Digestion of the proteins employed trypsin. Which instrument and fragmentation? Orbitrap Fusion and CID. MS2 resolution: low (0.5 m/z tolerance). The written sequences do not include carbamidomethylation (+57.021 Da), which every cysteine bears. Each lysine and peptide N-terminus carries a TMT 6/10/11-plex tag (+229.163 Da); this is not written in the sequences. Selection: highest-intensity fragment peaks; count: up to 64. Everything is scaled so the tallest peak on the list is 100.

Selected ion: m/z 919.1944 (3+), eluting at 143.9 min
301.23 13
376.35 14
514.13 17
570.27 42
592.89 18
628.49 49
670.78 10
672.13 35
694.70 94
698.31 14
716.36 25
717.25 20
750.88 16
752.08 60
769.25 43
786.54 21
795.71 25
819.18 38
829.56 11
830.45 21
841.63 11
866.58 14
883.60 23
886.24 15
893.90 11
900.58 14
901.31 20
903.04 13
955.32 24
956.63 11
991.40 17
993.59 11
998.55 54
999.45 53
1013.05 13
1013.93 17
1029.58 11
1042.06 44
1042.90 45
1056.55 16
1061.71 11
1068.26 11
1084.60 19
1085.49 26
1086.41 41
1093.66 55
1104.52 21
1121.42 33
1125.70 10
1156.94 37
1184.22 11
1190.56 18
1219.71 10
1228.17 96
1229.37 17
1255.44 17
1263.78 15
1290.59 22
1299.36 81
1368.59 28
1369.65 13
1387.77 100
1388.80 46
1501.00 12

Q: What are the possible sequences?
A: APGDQAWTQALPSVIKEEK
How sure: 99%

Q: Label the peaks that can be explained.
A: 376.35 = y1, 991.40 = y4, 1104.52 = y5, 1290.59 = y7, 1387.77 = y8, 1501.00 = y9, 750.88 = y9++, 786.54 = y10++, 901.31 = y12++, 1029.58 = y14++, 1093.66 = y15++, 1228.17 = y18++, 819.18 = y18+++, 301.23 = b1, 570.27 = b4, 698.31 = b5, 769.25 = b6, 955.32 = b7, 1056.55 = b8, 592.89 = b9++, 1255.44 = b10, 628.49 = b10++, 1368.59 = b11, 1061.71 = b16++, 1190.56 = b18++, 841.63 = y11-H2O++, 1084.60 = y15-H2O++, 1369.65 = b11 13C, 1388.80 = y8 13C

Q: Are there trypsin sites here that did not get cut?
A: 1, namely after K16.

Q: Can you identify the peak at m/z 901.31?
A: Ion: y12++. m/z: 901.31. Corresponds to the last 12 residues (TQALPSVIKEEK), charge 2+.

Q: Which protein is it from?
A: D-glutamate cyclase, mitochondrial (DGLUCY, Q7Z3D6), residues 552 to 570.